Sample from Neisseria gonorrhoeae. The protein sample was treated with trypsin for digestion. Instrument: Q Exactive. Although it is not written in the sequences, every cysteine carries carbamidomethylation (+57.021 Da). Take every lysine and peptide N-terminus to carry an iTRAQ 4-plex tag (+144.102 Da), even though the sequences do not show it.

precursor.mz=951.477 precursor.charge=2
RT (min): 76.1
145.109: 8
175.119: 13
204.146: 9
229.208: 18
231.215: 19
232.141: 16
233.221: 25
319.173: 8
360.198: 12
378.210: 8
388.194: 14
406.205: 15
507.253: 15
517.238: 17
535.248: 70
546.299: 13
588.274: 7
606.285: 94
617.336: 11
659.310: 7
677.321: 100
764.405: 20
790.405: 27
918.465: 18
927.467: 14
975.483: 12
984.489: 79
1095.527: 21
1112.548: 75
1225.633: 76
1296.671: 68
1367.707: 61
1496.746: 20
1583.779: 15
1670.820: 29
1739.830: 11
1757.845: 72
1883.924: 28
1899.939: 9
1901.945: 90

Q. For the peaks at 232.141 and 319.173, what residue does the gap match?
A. Subtraction gives 87.032, which matches the residue mass of serine (S) (87.032).

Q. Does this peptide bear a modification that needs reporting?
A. Nope.

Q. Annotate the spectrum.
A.
  145.11 tag ion
  175.12 y1
  204.15 a1
  232.14 b1
  319.17 b2
  360.20 y3
  378.21 a3
  388.19 b3-H2O
  406.21 b3
  507.25 a4
  517.24 b4-H2O
  535.25 b4
  546.30 y5
  588.27 b5-H2O
  606.29 b5
  617.34 y6
  659.31 b6-H2O
  677.32 b6
  764.41 y7
  790.41 b7
  918.47 b8
  927.47 y8
  975.48 b9
  984.49 y9
  1095.53 y10-NH3
  1112.55 y10
  1225.63 y11
  1296.67 y12
  1367.71 y13
  1496.75 y14
  1583.78 y15
  1670.82 y16
  1901.95 prec

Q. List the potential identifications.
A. SSSEAALQGYFASVANR, probability 99%

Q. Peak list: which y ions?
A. y1, y3, y5, y6, y7, y8, y9, y10, y11, y12, y13, y14, y15 and y16.

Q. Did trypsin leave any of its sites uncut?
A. No missed sites.

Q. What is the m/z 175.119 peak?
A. What appears at m/z 175.119 is y1, namely the last residue (R), charge 1+.

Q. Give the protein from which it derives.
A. Outer membrane efflux protein (mtrE, A0AB74EBB6), residues 142 to 158 (not unique: other genes encoding it, 1).